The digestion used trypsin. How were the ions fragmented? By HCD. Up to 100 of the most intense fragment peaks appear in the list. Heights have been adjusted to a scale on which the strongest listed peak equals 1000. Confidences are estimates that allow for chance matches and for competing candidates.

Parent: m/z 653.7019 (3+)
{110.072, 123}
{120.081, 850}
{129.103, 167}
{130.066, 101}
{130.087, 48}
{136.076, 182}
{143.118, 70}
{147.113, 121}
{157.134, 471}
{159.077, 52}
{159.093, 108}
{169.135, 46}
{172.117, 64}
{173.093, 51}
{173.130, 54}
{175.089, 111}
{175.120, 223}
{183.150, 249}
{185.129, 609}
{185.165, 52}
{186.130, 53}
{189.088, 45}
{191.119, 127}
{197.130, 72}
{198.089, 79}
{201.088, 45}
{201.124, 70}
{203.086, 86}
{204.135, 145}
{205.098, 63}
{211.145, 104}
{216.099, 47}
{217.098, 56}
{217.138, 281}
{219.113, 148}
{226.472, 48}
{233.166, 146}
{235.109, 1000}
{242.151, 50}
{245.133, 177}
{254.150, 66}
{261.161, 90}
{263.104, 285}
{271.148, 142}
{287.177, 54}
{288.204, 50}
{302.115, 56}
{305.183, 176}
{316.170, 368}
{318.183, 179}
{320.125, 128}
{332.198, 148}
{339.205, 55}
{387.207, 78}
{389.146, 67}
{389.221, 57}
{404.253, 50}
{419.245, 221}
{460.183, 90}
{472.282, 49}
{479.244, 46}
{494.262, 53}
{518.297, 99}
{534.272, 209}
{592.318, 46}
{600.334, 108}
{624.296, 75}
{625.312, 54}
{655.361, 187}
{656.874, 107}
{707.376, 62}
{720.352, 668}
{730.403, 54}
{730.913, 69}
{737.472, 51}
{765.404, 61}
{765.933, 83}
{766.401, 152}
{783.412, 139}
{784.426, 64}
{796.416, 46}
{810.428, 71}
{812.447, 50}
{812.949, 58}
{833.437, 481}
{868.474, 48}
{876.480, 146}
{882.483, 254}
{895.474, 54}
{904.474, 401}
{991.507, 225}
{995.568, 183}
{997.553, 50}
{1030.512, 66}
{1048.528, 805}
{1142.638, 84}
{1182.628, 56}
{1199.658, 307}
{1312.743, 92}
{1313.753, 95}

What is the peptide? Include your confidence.
LAMLAFLGFIVQHNVTGK (highly likely); else LAMLAFLGFLVQHNVTGK (less likely)
Leucine and isoleucine cannot be told apart here.

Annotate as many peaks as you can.
| m/z | ion |
|---|---|
| 110.072 | imm. H |
| 120.081 | imm. F |
| 129.103 | y1-H2O |
| 130.087 | y1-NH3 |
| 147.113 | y1 |
| 157.134 | a2 |
| 185.129 | b2 |
| 186.130 | b2 isotope |
| 204.135 | y2 |
| 305.183 | y3 |
| 316.170 | b3 |
| 318.183 | int(FLG) |
| 332.198 | int(LAF) |
| 387.207 | int(AMLA) |
| 389.221 | int(AFLG) |
| 404.253 | y4 |
| 518.297 | y5 |
| 600.334 | y11++ |
| 655.361 | y6 |
| 656.874 | y12++ |
| 730.403 | y13++ |
| 765.404 | y7-H2O |
| 765.933 | y14++ |
| 783.412 | y7 |
| 882.483 | y8 |
| 995.568 | y9 |
| 1142.638 | y10 |
| 1182.628 | y11-NH3 |
| 1199.658 | y11 |
| 1312.743 | y12 |
| 1313.753 | y12 isotope |

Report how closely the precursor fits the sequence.
Against the calculated m/z of 653.7010, the error is +1.4 ppm.

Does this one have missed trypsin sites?
Zero missed sites.